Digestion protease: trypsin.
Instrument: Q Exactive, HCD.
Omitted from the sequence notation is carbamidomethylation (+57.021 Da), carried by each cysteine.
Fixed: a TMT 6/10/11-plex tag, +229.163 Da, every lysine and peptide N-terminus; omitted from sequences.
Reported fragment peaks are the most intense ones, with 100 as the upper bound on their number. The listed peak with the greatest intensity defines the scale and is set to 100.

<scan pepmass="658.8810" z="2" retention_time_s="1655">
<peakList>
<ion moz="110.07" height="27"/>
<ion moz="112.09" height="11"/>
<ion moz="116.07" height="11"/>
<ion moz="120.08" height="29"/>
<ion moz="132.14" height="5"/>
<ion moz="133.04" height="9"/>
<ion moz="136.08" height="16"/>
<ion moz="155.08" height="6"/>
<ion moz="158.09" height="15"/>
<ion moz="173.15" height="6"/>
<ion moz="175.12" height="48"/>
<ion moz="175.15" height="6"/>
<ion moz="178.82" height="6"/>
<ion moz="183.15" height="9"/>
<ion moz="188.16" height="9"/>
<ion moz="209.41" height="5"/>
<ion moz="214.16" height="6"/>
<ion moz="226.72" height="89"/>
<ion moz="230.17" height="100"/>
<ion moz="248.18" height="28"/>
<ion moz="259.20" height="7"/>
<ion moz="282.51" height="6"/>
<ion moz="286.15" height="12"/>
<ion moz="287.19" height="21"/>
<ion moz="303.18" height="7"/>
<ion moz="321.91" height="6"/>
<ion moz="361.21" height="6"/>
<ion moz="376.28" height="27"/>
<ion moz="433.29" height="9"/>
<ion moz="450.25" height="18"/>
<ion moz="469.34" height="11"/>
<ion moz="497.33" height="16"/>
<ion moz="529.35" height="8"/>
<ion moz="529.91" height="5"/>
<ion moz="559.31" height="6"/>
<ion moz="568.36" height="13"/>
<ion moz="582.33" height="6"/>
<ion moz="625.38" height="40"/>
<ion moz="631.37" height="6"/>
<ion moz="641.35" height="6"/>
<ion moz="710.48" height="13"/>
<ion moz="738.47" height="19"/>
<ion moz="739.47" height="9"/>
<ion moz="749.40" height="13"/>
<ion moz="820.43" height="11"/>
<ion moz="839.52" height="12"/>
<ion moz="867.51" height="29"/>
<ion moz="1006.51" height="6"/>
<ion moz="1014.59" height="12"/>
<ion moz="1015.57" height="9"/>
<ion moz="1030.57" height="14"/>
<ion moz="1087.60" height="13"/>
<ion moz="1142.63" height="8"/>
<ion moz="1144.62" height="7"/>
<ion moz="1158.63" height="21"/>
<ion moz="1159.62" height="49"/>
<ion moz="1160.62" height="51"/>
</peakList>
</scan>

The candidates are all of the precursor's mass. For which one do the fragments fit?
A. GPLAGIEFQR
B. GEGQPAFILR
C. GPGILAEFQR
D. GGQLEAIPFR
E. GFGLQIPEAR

The peptide is GPLAGIEFQR (A). The counts of b and y ions that match are 14 for A, 4 for B, 9 for C, 4 for D and 4 for E.

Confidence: probable, 90%
Fragment ions:
mz,ion
175.12,y1+ +R
303.18,y2+ +Q
450.25,y3+ +F
749.40,y6+ +GIE
820.43,y7+ +A
1030.57,y9+ +PL
287.19,b1+ +G
497.33,b3+ +PL
568.36,b4+ +A
625.38,b5+ +G
738.47,b6+ +I
867.51,b7+ +E
1014.59,b8+ +F
1142.63,b9+ +Q
158.09,y1-NH3+
286.15,y2-NH3+
259.20,a1+
469.34,a3+
710.48,a6+
839.52,a7+
112.09,imm(R-NH3)
120.08,imm(F)
230.17,cleaved tag
739.47,b6+ 13C